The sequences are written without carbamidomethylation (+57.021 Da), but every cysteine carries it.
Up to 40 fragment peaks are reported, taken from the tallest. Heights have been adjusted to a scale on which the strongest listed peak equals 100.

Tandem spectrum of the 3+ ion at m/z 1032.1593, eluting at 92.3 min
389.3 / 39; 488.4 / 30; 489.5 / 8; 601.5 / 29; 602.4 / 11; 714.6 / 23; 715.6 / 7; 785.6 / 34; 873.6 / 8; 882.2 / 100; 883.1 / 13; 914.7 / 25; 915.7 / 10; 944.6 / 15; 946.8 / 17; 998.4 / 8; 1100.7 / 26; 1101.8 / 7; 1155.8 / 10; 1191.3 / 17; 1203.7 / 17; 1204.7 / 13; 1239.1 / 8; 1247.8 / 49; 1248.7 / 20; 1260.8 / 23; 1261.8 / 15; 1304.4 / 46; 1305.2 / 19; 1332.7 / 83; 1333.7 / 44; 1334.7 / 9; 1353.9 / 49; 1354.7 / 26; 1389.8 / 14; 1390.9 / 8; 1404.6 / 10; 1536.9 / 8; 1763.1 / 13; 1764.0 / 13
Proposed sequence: FMADHTLQCVEPEFECWEALLVTLR
Confidence in the match: 90%
Other candidates: none
PTMs: only the fixed ones; Calculated mass: 3093.4398 Da; Precursor error: +5.2 ppm; Explained intensity: 87%; Taxon: Trypanosoma brucei; Observed mass: 3093.456 Da; Order not shown by the fragments: F1-Q8, C9-V10, P12-E13, L24-R25
Peak identities: y14++ (882.2) | b11+ (1332.7) | b20++ (1247.8) | b22++ (1353.9) | b21++ (1304.4) | b11+ M+1 (1333.7) | y3+ (389.3) | y7+ (785.6) | y4+ (488.4) | y5+ (601.5) | y9+ (1100.7) | y8+ (914.7) | y10+ (1260.8) | y6+ (714.6) | b10+ (1203.7) | b19++ (1191.3) | y15++ (946.8) | b8+ (944.6) | y10+ M+1 (1261.8) | y11+ (1389.8) | y14+ (1763.1) | b10+ M+1 (1204.7) | y14+ M+1 (1764.0) | y8+ M+1 (915.7) | b23++ (1404.6) | b18++ (1155.8) | y11+ M+1 (1390.9) | y12+ (1536.9) | y4+ M+1 (489.5) | b16++ (998.4) | y9+ M+1 (1101.8)

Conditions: Taxon: Trypanosoma brucei brucei TREU927. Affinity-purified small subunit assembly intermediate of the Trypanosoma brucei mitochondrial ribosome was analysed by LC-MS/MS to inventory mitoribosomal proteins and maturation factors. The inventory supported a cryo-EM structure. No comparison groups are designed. Conditions of this sample: strain: TREU927; material: affinity-purified mitoribosomal small subunit assembly intermediate. Digested with trypsin. MS/MS acquired on LTQ Orbitrap Elite. Low-resolution MS/MS; allow 0.5 m/z on fragment masses.